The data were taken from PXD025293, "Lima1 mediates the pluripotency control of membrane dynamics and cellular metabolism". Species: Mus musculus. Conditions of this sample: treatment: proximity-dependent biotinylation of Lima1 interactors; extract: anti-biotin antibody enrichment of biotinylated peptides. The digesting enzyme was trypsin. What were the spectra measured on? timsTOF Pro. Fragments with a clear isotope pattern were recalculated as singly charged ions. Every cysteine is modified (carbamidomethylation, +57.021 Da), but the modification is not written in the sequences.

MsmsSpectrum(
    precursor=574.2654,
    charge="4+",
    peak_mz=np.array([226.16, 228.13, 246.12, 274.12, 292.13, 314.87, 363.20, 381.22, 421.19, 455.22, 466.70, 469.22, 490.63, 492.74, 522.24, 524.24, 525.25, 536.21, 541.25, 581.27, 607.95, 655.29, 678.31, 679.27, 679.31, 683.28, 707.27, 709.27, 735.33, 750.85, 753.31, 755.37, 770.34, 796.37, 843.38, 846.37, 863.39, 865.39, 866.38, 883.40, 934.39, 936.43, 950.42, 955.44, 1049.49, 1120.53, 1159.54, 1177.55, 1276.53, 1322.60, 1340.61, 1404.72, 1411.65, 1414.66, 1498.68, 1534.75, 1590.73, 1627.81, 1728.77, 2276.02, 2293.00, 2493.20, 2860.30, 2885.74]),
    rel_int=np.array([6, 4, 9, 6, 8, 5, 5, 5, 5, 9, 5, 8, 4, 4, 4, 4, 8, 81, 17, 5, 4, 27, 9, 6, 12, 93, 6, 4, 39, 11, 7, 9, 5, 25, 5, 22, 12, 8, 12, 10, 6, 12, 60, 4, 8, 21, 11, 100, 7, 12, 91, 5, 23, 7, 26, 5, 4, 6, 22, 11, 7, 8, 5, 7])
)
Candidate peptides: {"(pyro)-QYFNFLSAYGAVSQGHCHPK": 0.99}
Theoretical neutral mass: 2293.0375 Da
Matched intensity: 74%
Cleavages seen: 14 of 19
Protein match: Ornithine aminotransferase (Oat, Q3UKT3)
Protein positions: 77-96
Protein's organism: Mus musculus
Peak annotations:
y2-H2O: 226.16
internal GAV: 228.13
internal AYG: 292.13
y3: 381.22
y9++: 525.25
b4: 536.21
y4: 541.25
a5: 655.29
y5: 678.31
b5: 683.28
y6: 735.33
b6: 796.37
y7-NH3: 846.37
y7: 863.39
b7-H2O: 865.39
b7: 883.40
b8-H2O: 936.43
y8: 950.42
y9: 1049.49
y10: 1120.53
y11-H2O: 1159.54
y11: 1177.55
y12-H2O: 1322.60
y12: 1340.61
y13: 1411.65
y14: 1498.68